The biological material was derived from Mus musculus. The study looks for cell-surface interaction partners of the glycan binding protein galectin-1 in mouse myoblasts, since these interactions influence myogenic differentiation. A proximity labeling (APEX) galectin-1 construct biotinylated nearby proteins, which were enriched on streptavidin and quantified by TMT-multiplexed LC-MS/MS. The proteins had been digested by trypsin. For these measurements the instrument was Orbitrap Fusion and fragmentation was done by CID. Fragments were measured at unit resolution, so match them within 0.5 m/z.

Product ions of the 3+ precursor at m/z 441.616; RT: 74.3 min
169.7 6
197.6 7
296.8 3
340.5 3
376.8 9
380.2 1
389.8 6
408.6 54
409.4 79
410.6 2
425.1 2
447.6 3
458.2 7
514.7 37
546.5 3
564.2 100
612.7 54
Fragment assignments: 447.6 -> y2; 546.5 -> y3; 458.2 -> y6^2+; 514.7 -> y7^2+; 564.2 -> y8^2+; 612.7 -> y9^2+; 409.4 -> b4
Top candidate: VPVIRPDVAK(+229.16) (prob. 99%)
PTMs: a TMT 6/10/11-plex tag on K10
Calculated monoisotopic mass: 1321.8285 Da
Share of listed intensity explained: 75%
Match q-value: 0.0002
Protein: Propionyl-CoA carboxylase alpha chain, mitochondrial (Pcca, Q91ZA3)
Residues: 545-554
Species: Mus musculus
Precursor neutral mass: 1321.826 Da
Order taken from the database: R5-D7, A9-K10